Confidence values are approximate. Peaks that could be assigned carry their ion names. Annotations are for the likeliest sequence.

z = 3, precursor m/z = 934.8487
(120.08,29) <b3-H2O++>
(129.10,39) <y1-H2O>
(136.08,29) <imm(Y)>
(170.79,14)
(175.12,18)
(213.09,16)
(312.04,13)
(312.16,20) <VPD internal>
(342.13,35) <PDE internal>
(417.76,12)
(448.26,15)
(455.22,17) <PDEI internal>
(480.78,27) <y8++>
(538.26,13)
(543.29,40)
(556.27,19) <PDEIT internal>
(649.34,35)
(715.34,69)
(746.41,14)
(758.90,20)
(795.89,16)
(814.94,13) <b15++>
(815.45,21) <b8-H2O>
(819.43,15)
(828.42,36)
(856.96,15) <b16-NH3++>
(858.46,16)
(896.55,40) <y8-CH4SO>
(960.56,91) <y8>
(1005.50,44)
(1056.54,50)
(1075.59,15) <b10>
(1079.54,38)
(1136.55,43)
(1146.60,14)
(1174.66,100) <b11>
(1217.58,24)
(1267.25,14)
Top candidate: AKGYIDKGELVPDEITIPM(+15.99)ILETLK (0.60)

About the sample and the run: Sample conditions: material: cells; genotype: wild type; treatment: electron donor: methanol; dose: 20 mM; medium: sulfate basal medium with cobalt and vitamin B12; time: mid-exponential phase. Proteolysis was carried out with trypsin. MS/MS on Orbitrap Exploris 480, fragmentation by HCD.